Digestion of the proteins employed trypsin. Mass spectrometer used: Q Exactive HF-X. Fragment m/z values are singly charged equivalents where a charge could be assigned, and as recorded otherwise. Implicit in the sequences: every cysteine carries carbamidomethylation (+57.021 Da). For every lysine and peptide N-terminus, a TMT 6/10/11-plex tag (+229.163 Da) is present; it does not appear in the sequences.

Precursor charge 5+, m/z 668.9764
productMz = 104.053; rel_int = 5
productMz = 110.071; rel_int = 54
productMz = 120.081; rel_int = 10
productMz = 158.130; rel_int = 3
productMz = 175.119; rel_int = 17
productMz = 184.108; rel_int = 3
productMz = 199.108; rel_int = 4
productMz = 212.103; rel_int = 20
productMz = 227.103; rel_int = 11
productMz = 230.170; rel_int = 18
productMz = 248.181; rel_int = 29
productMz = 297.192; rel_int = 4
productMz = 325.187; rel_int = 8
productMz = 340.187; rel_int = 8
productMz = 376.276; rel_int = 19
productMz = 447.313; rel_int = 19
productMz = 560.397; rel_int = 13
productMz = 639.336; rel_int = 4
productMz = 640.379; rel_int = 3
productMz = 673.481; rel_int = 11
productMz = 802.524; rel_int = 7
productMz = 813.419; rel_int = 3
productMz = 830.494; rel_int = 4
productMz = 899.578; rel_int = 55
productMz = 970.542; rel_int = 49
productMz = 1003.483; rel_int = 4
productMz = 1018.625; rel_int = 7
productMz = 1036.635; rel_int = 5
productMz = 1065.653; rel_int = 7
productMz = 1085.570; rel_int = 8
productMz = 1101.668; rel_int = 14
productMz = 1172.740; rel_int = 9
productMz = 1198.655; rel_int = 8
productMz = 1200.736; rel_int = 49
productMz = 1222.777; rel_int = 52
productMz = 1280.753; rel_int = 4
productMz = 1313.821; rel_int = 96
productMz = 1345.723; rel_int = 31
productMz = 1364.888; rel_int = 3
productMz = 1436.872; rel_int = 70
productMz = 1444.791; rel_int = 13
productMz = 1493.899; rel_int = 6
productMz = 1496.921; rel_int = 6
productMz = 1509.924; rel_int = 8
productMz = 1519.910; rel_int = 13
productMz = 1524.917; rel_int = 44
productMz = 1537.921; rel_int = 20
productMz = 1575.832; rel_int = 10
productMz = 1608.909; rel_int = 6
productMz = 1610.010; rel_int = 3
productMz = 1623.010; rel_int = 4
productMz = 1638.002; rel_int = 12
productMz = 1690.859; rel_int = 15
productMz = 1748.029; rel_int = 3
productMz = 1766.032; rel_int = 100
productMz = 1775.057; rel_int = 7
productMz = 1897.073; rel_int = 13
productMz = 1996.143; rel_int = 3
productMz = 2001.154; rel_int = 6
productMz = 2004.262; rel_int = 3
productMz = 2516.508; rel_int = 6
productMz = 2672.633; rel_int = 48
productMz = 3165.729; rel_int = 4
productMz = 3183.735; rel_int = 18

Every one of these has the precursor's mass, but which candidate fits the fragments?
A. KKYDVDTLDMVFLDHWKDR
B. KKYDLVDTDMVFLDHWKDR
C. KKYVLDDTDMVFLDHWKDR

The answer is A.

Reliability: 0.99
Peak identities:
mz,ion
104.05,imm. M
110.07,imm. H
120.08,imm. F
175.12,y1
230.17,cleaved tag
970.54,y5
1085.57,y6
1198.66,y7
1222.78,b4
1345.72,y8
1436.87,b6
1444.79,y9
1509.92,a7
1519.91,b7-H2O
1537.92,b7
1575.83,y10
1690.86,y11
1748.03,b9-H2O
1766.03,b9
1897.07,b10
1996.14,b11